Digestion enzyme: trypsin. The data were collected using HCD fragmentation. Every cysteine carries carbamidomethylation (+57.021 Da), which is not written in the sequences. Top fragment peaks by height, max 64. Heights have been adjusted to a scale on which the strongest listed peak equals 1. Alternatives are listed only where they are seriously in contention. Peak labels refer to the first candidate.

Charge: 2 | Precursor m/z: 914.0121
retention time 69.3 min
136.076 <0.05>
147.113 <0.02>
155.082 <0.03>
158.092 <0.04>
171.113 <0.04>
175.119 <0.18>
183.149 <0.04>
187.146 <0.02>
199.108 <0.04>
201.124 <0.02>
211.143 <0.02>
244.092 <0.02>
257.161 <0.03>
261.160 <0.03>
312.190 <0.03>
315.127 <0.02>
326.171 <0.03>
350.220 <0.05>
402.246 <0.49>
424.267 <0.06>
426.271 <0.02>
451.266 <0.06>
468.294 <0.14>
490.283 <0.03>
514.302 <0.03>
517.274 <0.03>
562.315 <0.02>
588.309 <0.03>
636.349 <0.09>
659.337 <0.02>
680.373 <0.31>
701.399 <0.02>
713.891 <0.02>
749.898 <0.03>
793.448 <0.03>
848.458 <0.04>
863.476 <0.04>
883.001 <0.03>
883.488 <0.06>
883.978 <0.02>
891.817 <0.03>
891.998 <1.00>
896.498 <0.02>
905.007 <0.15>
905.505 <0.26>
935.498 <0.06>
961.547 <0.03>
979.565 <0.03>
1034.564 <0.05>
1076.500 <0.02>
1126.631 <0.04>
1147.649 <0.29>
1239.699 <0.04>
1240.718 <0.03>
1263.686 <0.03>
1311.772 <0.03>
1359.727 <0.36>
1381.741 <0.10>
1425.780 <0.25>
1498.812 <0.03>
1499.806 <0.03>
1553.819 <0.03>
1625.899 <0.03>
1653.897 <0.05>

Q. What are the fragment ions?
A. y1 +R = 175.119, y3 +QV = 402.246, y4 +D = 517.274, y5 +A = 588.309, y6 +I = 701.399, y7 +F = 848.458, y8 +S = 935.498, y9 +V = 1034.564, y10 +L = 1147.649, y12 +PD = 1359.727, y15++ +PIR = 863.476, b2 +TP = 199.108, b3 +I = 312.190, b4 +R = 468.294, b6 +PD = 680.373, b7 +L = 793.448, b9 +VS = 979.565, b9++ = 490.283, b10 +F = 1126.631, b11 +I = 1239.699, b13 +AD = 1425.780, b14 +Q = 1553.819, y1-NH3 = 158.092, y2-NH3 = 257.161, y13-NH3 = 1498.812, y13-NH3++ = 749.898, b4-NH3 = 451.266, b9-H2O = 961.547, a2 = 171.113, p-H2O++ = 905.007, p-NH3++ = 905.505, internal PI-CO = 183.149, internal PI = 211.143, internal DQ = 244.092, internal FI = 261.160, internal ADQ = 315.127, internal PDL = 326.171, internal PDLVSF = 659.337, y13-NH3 iso1 = 1499.806

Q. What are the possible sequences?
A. TPIRPDLVSFIADQVR
Assignment confidence: almost certain, 99%